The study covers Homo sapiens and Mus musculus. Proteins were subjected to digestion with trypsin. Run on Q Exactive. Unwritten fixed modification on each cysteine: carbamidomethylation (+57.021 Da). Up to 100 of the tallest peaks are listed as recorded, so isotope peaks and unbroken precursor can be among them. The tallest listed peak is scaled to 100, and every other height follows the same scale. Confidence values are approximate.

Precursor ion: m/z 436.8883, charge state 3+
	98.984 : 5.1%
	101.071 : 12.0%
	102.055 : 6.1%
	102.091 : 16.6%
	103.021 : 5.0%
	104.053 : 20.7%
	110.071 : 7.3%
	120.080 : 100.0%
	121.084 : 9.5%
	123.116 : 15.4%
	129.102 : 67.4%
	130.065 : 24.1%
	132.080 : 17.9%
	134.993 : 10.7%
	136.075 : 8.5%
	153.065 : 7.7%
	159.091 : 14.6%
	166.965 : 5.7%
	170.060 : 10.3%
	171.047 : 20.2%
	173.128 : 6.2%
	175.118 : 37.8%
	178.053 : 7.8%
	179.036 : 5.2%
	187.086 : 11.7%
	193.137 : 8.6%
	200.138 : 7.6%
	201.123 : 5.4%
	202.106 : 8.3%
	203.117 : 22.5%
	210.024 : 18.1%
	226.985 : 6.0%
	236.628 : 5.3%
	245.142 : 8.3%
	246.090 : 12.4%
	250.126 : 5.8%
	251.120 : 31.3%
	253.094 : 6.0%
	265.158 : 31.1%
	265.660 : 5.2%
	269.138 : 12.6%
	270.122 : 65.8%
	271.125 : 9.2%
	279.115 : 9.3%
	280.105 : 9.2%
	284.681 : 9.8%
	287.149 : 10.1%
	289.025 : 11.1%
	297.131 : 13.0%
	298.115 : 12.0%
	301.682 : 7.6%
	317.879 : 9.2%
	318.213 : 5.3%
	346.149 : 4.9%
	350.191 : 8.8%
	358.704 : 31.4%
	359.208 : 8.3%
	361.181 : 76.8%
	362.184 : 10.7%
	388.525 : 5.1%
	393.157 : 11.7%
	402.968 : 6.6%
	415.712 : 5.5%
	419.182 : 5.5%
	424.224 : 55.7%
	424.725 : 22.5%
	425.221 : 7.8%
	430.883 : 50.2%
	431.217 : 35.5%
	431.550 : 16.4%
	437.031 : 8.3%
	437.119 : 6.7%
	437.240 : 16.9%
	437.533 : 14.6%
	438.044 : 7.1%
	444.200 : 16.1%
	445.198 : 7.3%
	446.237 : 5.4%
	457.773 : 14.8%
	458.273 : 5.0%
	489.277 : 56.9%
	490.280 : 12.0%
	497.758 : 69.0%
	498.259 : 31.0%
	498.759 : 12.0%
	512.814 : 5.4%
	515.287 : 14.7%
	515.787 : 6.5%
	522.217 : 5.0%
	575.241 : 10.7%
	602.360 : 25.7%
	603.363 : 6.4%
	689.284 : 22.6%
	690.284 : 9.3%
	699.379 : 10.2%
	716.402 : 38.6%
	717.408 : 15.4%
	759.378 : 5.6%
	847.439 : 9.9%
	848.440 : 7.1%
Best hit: QWFMNLKGER (0.99)
PTMs: none
Intensity explained: 60%
Bond coverage: 7 of 9
Protein match: PAX3- and PAX7-binding protein 1 (PAXBP1, Q9Y5B6)
Residues: 835-844
Precursor neutral mass: 1307.643 Da
Order not fixed by the main ion series: Q1-W2, G8-E9
Matched peaks: 120.080 -> imm F, 361.181 -> y3+, 497.758 -> y8++, 489.277 -> y4+, 424.224 -> y7++, 430.883 -> precursor-H2O+++, 716.402 -> y6+, 175.118 -> y1+, 431.217 -> precursor-H2O+++ isotope, 358.704 -> y6++, 251.120 -> FM-CO internal, 498.259 -> y8++ isotope, 602.360 -> y5+, 689.284 -> b5-H2O+, 424.725 -> y7++ isotope, 104.053 -> imm M, 431.550 -> precursor-H2O+++ 2nd isotope, 444.200 -> b3-H2O+, 717.408 -> y6+ isotope, 159.091 -> imm W, 297.131 -> b2-H2O+, 246.090 -> MN internal, 498.759 -> y8++ 2nd isotope, 101.071 -> a1+, 298.115 -> b2-NH3+, 490.280 -> y4+ isotope, 393.157 -> FMN internal, 575.241 -> b4-H2O+, 362.184 -> y3+ isotope, 699.379 -> y6-NH3+, 287.149 -> a2+, 847.439 -> y7+, 121.084 -> imm F isotope, 279.115 -> FM internal, 690.284 -> b5-H2O+ isotope, 350.191 -> y6-NH3++, 245.142 -> y4++, 359.208 -> y6++ isotope, 301.682 -> y5++, 848.440 -> y7+ isotope, 603.363 -> y5+ isotope, 102.055 -> imm E, 415.712 -> y7-NH3++, 236.628 -> y4-NH3++